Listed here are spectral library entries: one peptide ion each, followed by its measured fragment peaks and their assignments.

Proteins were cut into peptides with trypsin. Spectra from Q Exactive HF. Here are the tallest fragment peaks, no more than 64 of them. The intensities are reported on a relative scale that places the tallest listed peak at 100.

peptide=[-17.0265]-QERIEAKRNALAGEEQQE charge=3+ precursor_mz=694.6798
120.081 20%; 129.066 17%; 129.102 100%; 130.050 17% (y1-H2O+); 130.086 9%; 136.075 15%; 147.076 6%; 147.112 7%;
148.060 17% (y1+); 155.081 6%; 156.076 7%; 158.092 7%; 159.076 6%; 171.112 8%; 173.128 8%; 175.119 16%;
185.164 11%; 187.071 11%; 195.076 8%; 201.123 7%; 203.101 7%; 212.102 15%; 213.085 7% (a2+); 216.133 7%;
225.097 6%; 226.118 12%; 234.145 10%; 240.097 27%; 240.134 9%; 241.081 36% (b2+); 244.129 8%; 258.108 49% (y2-H2O+);
259.090 30% (y2-NH3+); 276.119 14% (y2+); 324.117 6%; 351.130 6%; 352.114 17%; 369.140 9%; 370.125 8%; 517.276 7%;
632.855 7%; 639.309 12% (b5+); 646.856 12% (b11++); 668.378 11%; 668.864 6%; 682.369 17% (b12++); 683.364 8%; 689.322 6%;
710.883 18% (b13++); 761.403 13%; 775.399 44% (b14++); 802.396 6%; 815.430 7%; 817.412 6%; 825.937 21%; 826.419 15%;
831.925 7%; 839.926 32% (b15++); 840.438 24%; 848.444 13%; 889.435 8%; 889.956 17%; 903.957 17% (b16++); 917.431 8%
Confidence in the match: secure